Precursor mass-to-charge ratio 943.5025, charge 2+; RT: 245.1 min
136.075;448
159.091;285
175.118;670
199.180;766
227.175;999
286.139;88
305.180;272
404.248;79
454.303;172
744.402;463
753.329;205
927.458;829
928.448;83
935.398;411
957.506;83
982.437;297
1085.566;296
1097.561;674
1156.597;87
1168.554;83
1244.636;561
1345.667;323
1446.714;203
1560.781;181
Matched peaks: 305.180 -> y3; 404.248 -> y4; 927.458 -> y9; 1097.561 -> y11; 1244.636 -> y12; 1345.667 -> y13; 1446.714 -> y14; 1560.781 -> y15; 227.175 -> b2; 199.180 -> a2
Candidates: {"LIVNTTFGLGGFFDVGTK": "near certain"}
Mods: none
Precursor mass error: -4.3 ppm
Matched intensity: 57%
Cleavages seen: 9 of 17
From protein: VacJ lipoprotein (vacJ, Q88KX6)
Position in protein: 108-125
Stretches of unproven order: G8-L9, G10-D14, G16-K18

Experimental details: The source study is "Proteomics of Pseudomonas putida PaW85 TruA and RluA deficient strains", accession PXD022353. Source organism: Pseudomonas putida KT2440. Experimental condition: strain: PaW85 (KT2440 isogenic); material: whole cells; genotype: wild type; medium: M9 glucose + casamino acids; time: mid-log phase. Digestion enzyme: trypsin. The instrument was LTQ Orbitrap XL.